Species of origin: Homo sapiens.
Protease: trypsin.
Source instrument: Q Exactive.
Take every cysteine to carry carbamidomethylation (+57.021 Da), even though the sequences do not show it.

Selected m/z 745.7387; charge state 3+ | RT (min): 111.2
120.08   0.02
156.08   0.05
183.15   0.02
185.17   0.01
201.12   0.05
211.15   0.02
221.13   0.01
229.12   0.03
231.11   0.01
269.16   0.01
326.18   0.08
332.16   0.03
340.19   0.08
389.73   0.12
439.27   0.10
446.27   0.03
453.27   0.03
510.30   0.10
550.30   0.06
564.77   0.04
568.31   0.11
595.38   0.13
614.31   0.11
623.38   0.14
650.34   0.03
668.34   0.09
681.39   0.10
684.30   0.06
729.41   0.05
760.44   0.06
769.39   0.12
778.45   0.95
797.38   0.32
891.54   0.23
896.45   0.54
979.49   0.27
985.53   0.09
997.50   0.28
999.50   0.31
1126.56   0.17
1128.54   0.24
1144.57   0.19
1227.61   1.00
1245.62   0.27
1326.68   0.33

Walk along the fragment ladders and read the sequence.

Neutral mass 2234.194 Da (precursor m/z 745.7387, 3+).

The y series is read from the C-terminus and starts from water plus a proton (19.018):
y1 156.08: +137.06 = H
y2 269.16: +113.08 = L/I
y3 326.18: +57.02 = G
y4 439.27: +113.09 = L/I
y5 568.31: +129.04 = E
y6 681.39: +113.08 = L/I
y7 778.45: +97.06 = P
y8 891.54: +113.09 = L/I
Remaining mass between the last y ion and MH+: 1343.66 = an unresolved gap

In the b series, reading runs from the N-terminus and begins at a proton (1.007):
b2 229.12: +228.11 = a gap that may be D + L/I, or E + V, or M + P (this step gives no order)
b(n) 684.30: +455.18 = an unresolved gap
b(n) 797.38: +113.08 = L/I
b(n) 896.45: +99.07 = V
b(n) 997.50: +101.05 = T
b(n) 1144.57: +147.07 = F
b(n) 1245.62: +101.05 = T

b 1245.62 plus y 891.54 differs from the neutral mass plus two protons by 99.05 = V

From these steps alone: (228.11 Da)(455.18 Da)LVTFTVLPLELGLH. L = Leu or Ile.

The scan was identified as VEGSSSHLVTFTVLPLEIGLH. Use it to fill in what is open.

228.11: VE, 228.111 by calculation
455.18: GSSSH, 455.176 by calculation
Peptide mass: 2234.195 Da (calculated).

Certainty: 99%
Fragment ions: 156.08 y1, 269.16 y2, 326.18 y3, 439.27 y4, 568.31 y5, 681.39 y6, 778.45 y7, 389.73 y7++, 891.54 y8, 446.27 y8++, 229.12 b2, 684.30 b7, 797.38 b8, 896.45 b9, 997.50 b10, 1144.57 b11, 1245.62 b12, 550.30 y5-H2O, 760.44 y7-H2O, 979.49 b10-H2O, 1126.56 b11-H2O, 1227.61 b12-H2O, 614.31 b12-H2O++, 1326.68 b13-H2O, 201.12 a2, 769.39 a8, 183.15 int(LP-CO), 211.15 int(LP), 340.19 int(PLE), 453.27 int(LPLE), 510.30 int(PLEIG), 120.08 Imm-F